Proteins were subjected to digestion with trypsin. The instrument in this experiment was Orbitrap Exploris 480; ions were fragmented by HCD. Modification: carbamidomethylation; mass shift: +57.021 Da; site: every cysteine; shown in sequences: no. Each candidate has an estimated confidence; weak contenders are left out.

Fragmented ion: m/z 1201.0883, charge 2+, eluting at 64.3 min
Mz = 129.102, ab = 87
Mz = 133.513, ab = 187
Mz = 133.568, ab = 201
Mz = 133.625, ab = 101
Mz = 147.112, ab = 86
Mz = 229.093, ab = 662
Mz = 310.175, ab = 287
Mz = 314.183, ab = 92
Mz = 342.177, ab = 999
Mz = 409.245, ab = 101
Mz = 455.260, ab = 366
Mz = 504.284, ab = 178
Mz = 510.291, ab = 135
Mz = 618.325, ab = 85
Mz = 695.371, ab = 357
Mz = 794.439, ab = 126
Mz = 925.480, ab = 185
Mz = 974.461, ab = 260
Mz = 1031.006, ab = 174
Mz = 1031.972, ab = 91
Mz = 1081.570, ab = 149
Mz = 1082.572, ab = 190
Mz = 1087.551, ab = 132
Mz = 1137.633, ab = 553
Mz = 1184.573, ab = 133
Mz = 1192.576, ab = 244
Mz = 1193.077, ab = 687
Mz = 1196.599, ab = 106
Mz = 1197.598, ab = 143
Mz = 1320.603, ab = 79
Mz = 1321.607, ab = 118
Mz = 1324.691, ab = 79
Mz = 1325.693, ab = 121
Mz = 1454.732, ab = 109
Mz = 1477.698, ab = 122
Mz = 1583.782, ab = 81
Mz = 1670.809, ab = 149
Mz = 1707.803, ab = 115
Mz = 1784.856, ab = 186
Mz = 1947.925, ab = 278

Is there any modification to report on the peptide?
No modifications to list.

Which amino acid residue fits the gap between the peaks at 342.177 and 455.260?
Delta = 113.083; match: leucine or isoleucine (L/I) (residue mass 113.084).

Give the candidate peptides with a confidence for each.
* NNLIYNSEEKDGVMVGQTVYK (99%)

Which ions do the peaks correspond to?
{"y1": 147.112, "y2": 310.175, "y3": 409.245, "y4": 510.291, "y6": 695.371, "y7": 794.439, "y8": 925.480, "y10": 1081.570, "y11": 1196.599, "y12": 1324.691, "b2": 229.093, "b3": 342.177, "b4": 455.260, "b5": 618.325, "b11": 1320.603, "y1-H2O": 129.102, "a3": 314.183, "parent-NH3(2+)": 1192.576, "NLIY internal": 504.284, "y10 M+1": 1082.572, "y11 M+1": 1197.598, "b11 M+1": 1321.607, "y12 M+1": 1325.693}